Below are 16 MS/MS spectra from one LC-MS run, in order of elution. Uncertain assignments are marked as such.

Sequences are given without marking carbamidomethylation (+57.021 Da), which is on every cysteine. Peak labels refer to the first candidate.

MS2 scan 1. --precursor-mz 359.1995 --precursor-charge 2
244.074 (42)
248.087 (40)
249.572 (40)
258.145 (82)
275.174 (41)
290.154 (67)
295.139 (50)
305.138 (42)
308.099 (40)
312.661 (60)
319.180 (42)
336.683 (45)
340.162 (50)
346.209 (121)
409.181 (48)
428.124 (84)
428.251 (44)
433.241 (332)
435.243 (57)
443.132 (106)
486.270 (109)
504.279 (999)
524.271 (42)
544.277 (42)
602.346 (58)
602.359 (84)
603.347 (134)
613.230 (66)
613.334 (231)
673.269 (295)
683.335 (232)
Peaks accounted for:
258.145: y2-NH3+
275.174: y2+
346.209: y3+
433.241: y4+
486.270: y5-H2O+
504.279: y5+
603.347: y6+
Peptide: NVASAQK (95%)

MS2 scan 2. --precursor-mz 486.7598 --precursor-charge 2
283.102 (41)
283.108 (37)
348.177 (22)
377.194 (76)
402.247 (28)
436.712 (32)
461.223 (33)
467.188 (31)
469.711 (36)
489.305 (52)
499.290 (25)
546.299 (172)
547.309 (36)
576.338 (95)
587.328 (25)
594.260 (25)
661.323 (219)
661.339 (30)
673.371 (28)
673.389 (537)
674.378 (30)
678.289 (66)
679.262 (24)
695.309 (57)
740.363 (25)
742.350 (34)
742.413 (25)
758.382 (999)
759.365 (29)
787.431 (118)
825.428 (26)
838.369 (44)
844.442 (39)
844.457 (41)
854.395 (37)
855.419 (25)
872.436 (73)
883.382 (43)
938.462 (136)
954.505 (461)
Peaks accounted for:
283.102: b3-NH3+
467.188: b5-NH3+
489.305: y4+
576.338: y5+
594.260: b6-H2O+
673.389: y6+
695.309: b7-H2O+
787.431: y7+
844.457: y8+
Peptide: QGNPSQTIK (95%)

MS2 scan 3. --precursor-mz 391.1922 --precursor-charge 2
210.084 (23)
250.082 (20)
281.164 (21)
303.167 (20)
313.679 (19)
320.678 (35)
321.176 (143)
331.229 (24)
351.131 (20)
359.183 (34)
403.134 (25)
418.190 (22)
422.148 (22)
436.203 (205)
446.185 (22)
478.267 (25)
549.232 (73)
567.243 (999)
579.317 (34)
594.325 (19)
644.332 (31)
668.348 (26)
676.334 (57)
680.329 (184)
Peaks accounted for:
549.232: y5-H2O+
567.243: y5+
680.329: y6+
Peptide: TLSDM(ox)AK (45%)

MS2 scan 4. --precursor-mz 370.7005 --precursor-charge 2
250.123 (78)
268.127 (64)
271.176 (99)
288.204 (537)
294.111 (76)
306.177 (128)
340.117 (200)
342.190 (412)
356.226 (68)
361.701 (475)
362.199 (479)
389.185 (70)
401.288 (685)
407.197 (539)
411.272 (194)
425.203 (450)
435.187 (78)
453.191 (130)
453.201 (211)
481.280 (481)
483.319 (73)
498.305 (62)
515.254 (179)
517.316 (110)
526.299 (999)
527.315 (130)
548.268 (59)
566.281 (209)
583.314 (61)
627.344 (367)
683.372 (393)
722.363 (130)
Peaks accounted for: no assignments
Peptide: unknown

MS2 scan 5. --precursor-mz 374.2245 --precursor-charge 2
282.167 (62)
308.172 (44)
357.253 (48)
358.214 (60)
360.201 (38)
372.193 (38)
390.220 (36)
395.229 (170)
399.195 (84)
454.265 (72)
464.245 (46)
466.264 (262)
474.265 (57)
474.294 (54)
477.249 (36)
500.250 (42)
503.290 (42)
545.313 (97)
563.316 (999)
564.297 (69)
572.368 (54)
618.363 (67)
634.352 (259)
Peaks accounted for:
282.167: y5++
395.229: y3+
466.264: y4+
545.313: y5-H2O+
563.316: y5+
634.352: y6+
Peptide: LAPAFTK (85%)

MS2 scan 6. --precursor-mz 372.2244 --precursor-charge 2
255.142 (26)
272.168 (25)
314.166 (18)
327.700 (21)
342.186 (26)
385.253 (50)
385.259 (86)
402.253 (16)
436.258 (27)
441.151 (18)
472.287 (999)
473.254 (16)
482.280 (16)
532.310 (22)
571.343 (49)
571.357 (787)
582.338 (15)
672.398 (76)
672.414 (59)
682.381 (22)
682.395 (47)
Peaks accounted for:
255.142: y2-NH3+
272.168: y2+
327.700: y6-H2O++
472.287: y4+
571.357: y5+
672.398: y6+
Peptide: ATVTVPR (80%)

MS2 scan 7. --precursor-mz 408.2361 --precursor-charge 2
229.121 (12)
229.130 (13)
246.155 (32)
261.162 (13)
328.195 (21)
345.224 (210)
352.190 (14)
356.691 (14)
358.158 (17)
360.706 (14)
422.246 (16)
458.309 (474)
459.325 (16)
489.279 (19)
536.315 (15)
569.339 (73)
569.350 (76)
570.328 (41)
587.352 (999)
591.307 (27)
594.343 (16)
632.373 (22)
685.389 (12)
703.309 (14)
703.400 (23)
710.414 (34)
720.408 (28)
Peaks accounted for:
229.121: b2+
229.130: y2-NH3+
246.155: y2+
328.195: y3-NH3+
345.224: y3+
358.158: b3+
458.309: y4+
569.339: y5-H2O+
570.328: y5-NH3+
587.352: y5+
Peptide: DLEIVAR (80%)

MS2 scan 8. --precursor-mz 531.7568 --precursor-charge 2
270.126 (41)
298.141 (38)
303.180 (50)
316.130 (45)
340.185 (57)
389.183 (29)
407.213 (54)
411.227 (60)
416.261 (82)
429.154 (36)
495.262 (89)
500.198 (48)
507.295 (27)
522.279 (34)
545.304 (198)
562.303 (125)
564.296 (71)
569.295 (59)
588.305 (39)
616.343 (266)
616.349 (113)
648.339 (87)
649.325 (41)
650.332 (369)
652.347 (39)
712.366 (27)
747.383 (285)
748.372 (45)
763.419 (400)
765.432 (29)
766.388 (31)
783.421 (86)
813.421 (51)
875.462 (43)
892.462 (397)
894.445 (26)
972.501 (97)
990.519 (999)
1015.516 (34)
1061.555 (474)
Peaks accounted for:
303.180: y3+
316.130: b2+
416.261: y4+
429.154: b3-H2O+
500.198: b4-H2O+
545.304: y5+
616.343: y6+
747.383: y7+
Peptide: EWMAELGAR (90%)

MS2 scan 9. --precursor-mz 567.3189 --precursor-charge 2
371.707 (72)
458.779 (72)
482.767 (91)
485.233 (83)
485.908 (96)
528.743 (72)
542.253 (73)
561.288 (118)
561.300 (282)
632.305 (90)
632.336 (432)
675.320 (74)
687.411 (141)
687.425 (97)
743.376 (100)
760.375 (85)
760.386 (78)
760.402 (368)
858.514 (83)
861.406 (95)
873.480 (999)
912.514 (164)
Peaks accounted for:
561.300: y5+
632.336: y6+
743.376: y7-NH3+
760.402: y7+
873.480: y8+
Peptide: FLLQADSALR (90%)

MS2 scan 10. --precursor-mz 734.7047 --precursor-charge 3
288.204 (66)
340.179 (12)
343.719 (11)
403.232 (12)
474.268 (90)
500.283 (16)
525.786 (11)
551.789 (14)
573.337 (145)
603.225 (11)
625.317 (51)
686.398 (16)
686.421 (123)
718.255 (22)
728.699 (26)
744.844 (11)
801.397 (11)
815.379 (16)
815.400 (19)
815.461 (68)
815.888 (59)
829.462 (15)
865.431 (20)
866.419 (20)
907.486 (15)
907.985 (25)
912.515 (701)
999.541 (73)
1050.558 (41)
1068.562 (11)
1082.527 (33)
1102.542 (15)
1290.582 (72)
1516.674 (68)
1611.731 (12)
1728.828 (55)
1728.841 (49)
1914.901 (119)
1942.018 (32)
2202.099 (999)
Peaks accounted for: no assignments
Peptide: none found

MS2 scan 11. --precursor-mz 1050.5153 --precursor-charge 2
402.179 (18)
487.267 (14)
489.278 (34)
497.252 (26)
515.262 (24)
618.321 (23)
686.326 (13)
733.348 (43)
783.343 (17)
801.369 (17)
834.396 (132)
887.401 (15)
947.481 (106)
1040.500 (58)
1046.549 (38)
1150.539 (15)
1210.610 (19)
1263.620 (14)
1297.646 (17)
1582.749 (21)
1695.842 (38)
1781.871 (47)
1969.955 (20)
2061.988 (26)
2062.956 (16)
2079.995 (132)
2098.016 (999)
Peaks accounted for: no assignments
Peptide: not identified

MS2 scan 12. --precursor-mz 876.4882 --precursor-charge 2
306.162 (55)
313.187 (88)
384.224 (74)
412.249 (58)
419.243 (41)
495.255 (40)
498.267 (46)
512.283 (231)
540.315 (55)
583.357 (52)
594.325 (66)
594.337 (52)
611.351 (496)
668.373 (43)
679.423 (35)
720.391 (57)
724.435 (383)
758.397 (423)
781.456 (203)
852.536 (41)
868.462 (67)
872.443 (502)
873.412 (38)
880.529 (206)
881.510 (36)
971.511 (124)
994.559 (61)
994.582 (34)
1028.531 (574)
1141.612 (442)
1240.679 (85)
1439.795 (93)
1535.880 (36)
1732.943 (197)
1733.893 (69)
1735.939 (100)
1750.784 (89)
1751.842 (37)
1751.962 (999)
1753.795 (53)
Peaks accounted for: no assignments
Peptide: unassigned

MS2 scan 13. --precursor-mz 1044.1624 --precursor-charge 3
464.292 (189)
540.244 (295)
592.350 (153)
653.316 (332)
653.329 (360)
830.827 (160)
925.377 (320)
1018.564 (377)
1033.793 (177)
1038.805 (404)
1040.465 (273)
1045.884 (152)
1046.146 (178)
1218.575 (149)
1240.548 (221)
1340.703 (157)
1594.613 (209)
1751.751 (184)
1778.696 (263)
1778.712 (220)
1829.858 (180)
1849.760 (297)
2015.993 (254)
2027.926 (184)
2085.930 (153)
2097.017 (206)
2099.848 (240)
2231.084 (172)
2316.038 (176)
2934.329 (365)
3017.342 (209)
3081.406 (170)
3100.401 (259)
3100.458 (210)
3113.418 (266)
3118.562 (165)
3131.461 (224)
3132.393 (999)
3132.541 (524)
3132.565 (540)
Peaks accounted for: no assignments
Peptide: no peptide assigned

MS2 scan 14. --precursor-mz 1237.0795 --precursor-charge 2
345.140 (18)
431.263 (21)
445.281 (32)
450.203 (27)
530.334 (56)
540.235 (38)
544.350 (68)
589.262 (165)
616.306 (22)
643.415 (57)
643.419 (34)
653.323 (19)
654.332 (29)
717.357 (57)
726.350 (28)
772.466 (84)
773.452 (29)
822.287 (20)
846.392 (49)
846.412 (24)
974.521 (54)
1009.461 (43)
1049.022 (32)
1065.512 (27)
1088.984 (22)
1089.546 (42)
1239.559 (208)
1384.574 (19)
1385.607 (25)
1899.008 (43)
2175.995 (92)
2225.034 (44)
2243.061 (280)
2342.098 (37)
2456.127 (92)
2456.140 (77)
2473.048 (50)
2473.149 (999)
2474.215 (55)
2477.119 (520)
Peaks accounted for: no assignments
Peptide: unassigned

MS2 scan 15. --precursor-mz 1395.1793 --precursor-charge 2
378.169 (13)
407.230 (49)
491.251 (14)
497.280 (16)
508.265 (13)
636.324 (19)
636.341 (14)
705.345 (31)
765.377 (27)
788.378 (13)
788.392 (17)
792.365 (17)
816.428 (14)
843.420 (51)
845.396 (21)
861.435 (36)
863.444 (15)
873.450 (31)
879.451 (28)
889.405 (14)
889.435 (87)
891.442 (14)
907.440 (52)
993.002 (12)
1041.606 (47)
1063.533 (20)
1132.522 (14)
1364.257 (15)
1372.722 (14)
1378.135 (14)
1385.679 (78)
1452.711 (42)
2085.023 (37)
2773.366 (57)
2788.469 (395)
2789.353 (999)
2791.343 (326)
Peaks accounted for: no assignments
Peptide: unidentified

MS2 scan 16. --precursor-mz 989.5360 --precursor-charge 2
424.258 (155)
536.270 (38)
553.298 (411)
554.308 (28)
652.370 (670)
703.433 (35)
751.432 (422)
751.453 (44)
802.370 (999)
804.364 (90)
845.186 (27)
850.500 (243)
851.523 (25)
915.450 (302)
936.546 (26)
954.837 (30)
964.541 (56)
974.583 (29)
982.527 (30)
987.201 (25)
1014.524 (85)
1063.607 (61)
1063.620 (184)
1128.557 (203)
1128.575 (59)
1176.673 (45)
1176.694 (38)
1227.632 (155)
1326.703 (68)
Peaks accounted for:
751.453: b7+
850.500: b8+
1128.557: y10+
1227.632: y11+
Peptide: EGVIVRPVAGYGM(ox)PTFLR (25%)

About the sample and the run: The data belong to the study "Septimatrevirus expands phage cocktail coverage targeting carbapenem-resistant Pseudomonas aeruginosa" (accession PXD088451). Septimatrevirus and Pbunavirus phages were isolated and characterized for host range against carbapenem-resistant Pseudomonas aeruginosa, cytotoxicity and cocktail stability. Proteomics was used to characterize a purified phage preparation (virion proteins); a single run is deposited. Proteins extracted in SDT buffer at 95°C, FASP digestion with trypsin, peptides extracted with formic acid/acetonitrile into PEG-preloaded vials; nanoLC (RSLC, 2-column, 108 min) DDA on timsTOF HT. Proteolysis: trypsin. Measured on timsTOF HT.